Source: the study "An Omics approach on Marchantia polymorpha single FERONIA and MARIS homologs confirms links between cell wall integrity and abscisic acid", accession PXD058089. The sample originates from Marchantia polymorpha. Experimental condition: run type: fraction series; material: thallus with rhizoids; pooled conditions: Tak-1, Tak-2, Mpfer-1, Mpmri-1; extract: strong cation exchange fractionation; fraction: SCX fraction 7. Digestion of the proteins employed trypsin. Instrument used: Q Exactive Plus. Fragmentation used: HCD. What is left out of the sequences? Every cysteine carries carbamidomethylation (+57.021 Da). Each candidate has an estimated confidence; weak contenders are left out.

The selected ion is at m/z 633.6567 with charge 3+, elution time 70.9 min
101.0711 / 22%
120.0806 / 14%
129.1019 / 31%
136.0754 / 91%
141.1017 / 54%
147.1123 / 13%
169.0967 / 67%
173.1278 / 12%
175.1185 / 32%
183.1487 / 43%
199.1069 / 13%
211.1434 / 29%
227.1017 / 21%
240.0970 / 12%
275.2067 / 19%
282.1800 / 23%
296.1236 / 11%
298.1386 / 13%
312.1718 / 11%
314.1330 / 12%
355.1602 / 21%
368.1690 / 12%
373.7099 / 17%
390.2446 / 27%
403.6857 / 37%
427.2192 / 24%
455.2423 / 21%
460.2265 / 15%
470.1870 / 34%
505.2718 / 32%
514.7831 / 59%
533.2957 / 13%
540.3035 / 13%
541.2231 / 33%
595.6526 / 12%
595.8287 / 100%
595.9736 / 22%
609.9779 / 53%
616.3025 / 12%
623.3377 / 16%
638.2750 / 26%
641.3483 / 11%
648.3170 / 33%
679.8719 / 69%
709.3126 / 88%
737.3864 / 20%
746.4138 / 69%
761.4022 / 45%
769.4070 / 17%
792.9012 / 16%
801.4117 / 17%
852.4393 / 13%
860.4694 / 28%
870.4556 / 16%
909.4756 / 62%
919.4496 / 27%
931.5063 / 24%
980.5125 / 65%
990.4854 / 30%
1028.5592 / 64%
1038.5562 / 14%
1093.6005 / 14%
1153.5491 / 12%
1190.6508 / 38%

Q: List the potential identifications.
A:
* APEQDPAPLAYLQDSKR	0.85
* PAEQDPAPLAYLQDSKR	0.15

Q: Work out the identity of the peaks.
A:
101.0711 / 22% immonium Q
120.0806 / 14% none
129.1019 / 31% none
136.0754 / 91% immonium Y
141.1017 / 54% a2
147.1123 / 13% none
169.0967 / 67% b2
173.1278 / 12% none
175.1185 / 32% y1
183.1487 / 43% none
199.1069 / 13% internal-PE-CO
211.1434 / 29% none
227.1017 / 21% internal-PE
240.0970 / 12% none
275.2067 / 19% none
282.1800 / 23% internal-APL
296.1236 / 11% none
298.1386 / 13% b3
312.1718 / 11% none
314.1330 / 12% none
355.1602 / 21% internal-PEQ
368.1690 / 12% none
373.7099 / 17% y6^2
390.2446 / 27% y3
403.6857 / 37% none
427.2192 / 24% none
455.2423 / 21% y7^2
460.2265 / 15% none
470.1870 / 34% internal-PEQD
505.2718 / 32% y4
514.7831 / 59% none
533.2957 / 13% none
540.3035 / 13% none
541.2231 / 33% b5
595.6526 / 12% none
595.8287 / 100% y10^2
595.9736 / 22% none
609.9779 / 53% y16^3
616.3025 / 12% y5-NH3
623.3377 / 16% none
638.2750 / 26% b6
641.3483 / 11% none
648.3170 / 33% none
679.8719 / 69% y12^2
709.3126 / 88% b7
737.3864 / 20% y13^2
746.4138 / 69% y6
761.4022 / 45% none
769.4070 / 17% none
792.9012 / 16% y14-NH3^2
801.4117 / 17% y14^2
852.4393 / 13% none
860.4694 / 28% none
870.4556 / 16% none
909.4756 / 62% y7
919.4496 / 27% b9
931.5063 / 24% none
980.5125 / 65% y8
990.4854 / 30% b10
1028.5592 / 64% none
1038.5562 / 14% none
1093.6005 / 14% y9
1153.5491 / 12% b11
1190.6508 / 38% y10
Likely co-fragmented peptide: LPSELTQTPAVLDEEKK, charge 3, m/z 633.34; its peaks: 147.11: y1, 211.14: b2, 275.21: y2, 427.22: b4, 540.30: b5, 641.35: b6, 648.32: y5, 761.40: y6, 769.41: b7, 860.47: y7, 870.46: b8, 931.51: y8, 1028.56: y9